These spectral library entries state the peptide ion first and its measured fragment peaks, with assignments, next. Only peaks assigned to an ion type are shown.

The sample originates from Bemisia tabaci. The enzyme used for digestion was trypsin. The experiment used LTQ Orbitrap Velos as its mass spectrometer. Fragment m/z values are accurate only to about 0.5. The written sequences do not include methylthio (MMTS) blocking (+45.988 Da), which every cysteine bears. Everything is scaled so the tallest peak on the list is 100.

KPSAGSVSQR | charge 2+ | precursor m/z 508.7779
209.1 2.3 [b2-NH3]
226.2 4.9 [b2]
421.7 16.1 [b9++]
445.0 23.3 [y9++]
500.0 100.0 [parent-H2O++]
704.3 6.3 [y7]
705.4 1.6 [y7 isotope]
773.5 3.4 [y8-H2O]
791.4 13.6 [y8]
792.3 4.1 [y8 isotope]
888.3 13.9 [y9]
889.3 6.0 [y9 isotope]
Estimated confidence: 99%

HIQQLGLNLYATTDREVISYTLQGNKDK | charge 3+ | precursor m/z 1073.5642
561.3 5.6 [y5]
620.2 7.4 [b5]
826.1 18.3 [y14++]
903.5 3.5 [y8]
927.6 4.3 [b16++]
977.0 12.0 [b17++]
1019.9 11.3 [y18++]
1024.9 40.9 [b27+++ or b18-H2O++]
1028.1 9.7 [y27+++]
1033.7 30.0 [b18++]
1048.5 3.5 [y9-H2O]
1101.5 4.2 [y19++]
1153.4 12.4 [y10]
1154.4 4.5 [y10 isotope]
1215.1 10.4 [y21++]
1265.9 4.8 [b22++]
1266.6 4.7 [y11]
1267.5 4.0 [y11 isotope]
1271.7 8.3 [y22++]
1300.3 65.8 [y23++]
1329.9 7.9 [b23++]
1356.9 21.0 [y24++]
1411.9 20.5 [y25-H2O++]
1415.4 6.8 [b25++]
1420.8 38.3 [y25++]
1475.9 51.6 [y26-H2O++]
1484.8 100.0 [y26++]
Estimated confidence: 99%